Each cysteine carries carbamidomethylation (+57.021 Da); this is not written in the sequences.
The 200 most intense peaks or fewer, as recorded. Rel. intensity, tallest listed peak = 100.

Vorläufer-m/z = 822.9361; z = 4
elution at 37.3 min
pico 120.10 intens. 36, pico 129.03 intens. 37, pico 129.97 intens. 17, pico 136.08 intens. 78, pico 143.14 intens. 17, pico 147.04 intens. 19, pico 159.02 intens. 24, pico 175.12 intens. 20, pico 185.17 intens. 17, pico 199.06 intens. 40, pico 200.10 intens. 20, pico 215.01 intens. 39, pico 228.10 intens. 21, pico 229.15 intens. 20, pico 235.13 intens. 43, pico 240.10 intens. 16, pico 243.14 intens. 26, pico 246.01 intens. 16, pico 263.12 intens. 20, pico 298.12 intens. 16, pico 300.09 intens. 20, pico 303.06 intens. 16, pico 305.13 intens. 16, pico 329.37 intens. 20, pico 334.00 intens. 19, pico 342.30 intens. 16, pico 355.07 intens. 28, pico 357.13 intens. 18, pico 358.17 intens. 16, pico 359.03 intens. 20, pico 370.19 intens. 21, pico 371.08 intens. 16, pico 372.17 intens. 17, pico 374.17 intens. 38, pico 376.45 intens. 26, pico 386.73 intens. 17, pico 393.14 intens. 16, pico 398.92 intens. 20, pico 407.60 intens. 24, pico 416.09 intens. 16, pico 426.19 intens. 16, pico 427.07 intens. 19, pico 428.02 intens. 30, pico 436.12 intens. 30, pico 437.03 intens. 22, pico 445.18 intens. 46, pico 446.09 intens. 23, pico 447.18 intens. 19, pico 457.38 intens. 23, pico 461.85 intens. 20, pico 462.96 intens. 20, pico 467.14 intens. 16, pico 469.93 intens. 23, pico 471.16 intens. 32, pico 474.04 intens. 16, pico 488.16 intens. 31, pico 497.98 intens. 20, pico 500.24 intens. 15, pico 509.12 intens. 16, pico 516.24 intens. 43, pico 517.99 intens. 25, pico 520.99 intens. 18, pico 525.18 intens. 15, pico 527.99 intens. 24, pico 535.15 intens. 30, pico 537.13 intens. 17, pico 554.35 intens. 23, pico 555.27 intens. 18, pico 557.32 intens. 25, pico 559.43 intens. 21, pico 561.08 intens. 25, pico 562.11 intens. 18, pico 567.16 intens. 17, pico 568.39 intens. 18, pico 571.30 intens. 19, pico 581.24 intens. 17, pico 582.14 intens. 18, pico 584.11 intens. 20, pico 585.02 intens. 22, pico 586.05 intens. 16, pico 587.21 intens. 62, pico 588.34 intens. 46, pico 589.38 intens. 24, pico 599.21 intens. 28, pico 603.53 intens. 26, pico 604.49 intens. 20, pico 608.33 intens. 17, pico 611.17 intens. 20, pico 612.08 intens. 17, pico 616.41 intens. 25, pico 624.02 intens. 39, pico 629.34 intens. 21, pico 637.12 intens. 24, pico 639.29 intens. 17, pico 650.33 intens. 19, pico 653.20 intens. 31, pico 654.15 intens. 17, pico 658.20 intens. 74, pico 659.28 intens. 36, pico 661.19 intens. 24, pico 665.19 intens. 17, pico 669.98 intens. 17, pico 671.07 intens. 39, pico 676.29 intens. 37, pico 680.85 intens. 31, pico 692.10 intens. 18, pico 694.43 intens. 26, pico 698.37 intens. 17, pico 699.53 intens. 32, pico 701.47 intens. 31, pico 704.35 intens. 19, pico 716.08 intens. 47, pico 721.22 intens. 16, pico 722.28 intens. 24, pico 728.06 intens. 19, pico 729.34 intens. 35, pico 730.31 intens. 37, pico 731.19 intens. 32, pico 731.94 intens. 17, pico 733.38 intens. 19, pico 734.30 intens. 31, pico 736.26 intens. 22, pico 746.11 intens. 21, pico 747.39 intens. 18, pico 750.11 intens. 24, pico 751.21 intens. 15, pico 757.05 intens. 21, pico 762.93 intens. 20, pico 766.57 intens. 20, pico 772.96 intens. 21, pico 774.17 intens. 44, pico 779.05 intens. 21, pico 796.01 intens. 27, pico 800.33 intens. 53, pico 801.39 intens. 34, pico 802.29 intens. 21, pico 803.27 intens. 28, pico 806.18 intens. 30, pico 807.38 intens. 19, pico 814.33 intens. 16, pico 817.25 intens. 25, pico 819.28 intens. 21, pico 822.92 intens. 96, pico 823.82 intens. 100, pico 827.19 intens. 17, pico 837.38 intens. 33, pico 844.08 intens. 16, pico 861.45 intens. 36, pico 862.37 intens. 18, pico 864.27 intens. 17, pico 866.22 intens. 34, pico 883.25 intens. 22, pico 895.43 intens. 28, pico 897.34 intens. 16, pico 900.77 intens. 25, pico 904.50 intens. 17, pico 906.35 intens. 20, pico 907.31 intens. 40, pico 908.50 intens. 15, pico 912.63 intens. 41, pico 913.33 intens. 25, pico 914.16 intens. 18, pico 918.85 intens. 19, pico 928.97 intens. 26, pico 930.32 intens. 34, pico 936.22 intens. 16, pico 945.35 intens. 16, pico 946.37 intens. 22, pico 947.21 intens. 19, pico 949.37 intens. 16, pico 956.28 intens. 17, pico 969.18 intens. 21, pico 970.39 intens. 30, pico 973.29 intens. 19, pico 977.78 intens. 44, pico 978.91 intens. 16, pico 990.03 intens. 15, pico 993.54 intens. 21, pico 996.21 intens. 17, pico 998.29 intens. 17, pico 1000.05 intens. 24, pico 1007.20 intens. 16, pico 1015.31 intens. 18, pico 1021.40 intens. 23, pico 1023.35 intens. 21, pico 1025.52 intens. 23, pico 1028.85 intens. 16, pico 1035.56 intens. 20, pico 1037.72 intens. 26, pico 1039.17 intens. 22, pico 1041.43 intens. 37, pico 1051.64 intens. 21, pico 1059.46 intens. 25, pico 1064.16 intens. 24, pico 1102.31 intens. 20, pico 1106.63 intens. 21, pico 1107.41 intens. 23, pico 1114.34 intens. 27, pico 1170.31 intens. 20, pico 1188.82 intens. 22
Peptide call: YVPSAAVTSSLVQYTPANSPTIAAVAAAAAAAAGR
Chance of being right: 0.90
Modifications: none
Precursor mass error: +0.1 ppm
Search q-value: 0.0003
Protein: RNA helicase (mahe, Q9W3M7)
Organism: Drosophila melanogaster
Measured neutral mass: 3287.715 Da
Residues the ladder does not order: Y1-V2, P3-Q13, Y14-T15, P16-I22, A24-V25, A33-G34
Peak annotations: 175.12: y1, 235.13: a2, 263.12: b2, 303.06: y3, 357.13: y4-NH3, 374.17: y4, 445.18: y5, 516.24: y6, 587.21: y7, 658.20: y8, 659.28: y8+i, 729.34: y9, 800.33: y10, 801.39: y10+i, 861.45: y20(2+), 945.35: b10-H2O, 970.39: y12, 993.54: y22(2+), 1041.43: y13

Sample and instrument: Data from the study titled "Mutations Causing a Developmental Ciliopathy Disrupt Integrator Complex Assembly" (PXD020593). Organisms in this study: Drosophila melanogaster and Homo sapiens. The sample: strain: S2. The enzyme used for digestion was trypsin. The instrument in this experiment was Orbitrap Fusion. Low-resolution MS/MS; allow 0.5 m/z on fragment masses.